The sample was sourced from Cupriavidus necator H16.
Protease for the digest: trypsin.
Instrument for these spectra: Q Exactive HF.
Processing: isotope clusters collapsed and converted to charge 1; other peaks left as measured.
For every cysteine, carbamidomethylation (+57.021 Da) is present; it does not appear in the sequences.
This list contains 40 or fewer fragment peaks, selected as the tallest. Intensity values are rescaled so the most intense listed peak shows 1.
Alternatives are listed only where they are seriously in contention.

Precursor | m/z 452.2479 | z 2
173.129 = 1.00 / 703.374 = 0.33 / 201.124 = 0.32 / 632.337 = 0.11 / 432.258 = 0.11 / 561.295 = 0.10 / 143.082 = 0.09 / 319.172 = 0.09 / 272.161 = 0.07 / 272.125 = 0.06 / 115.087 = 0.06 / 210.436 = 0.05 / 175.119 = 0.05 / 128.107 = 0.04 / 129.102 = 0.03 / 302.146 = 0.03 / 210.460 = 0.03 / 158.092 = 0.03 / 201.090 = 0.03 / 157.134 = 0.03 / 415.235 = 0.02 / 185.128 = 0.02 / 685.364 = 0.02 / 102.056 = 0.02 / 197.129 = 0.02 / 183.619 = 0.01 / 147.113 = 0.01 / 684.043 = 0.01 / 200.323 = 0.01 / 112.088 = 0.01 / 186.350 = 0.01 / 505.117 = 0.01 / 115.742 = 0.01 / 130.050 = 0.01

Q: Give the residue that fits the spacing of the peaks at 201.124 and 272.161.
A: Taking the difference yields 71.037, in agreement with alanine (A), residue mass 71.037.

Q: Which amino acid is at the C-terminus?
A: Arginine, i.e. R.

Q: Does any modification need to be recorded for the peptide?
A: None.

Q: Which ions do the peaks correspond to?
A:
E immonium: 102.056
R-NH3 immonium: 112.088
internal AA-CO: 115.087
internal AA: 143.082
internal LA-CO: 157.134
y1-NH3: 158.092
a2: 173.129
y1: 175.119
internal LA: 185.128
b2: 201.124
internal AAE: 272.125
b3: 272.161
y3-NH3: 302.146
y3: 319.172
y4-NH3: 415.235
y4: 432.258
y5: 561.295
y6: 632.337
y7-H2O: 685.364
y7: 703.374

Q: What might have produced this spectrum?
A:
1. SLAAEIGSR: 0.99

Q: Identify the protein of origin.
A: 3-oxoacyl-[acyl-carrier-protein] reductase (fabG, Q0K8M1), residues 169 to 177.

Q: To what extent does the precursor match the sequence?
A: Error in ppm: -1.0 (calculated m/z 452.2483).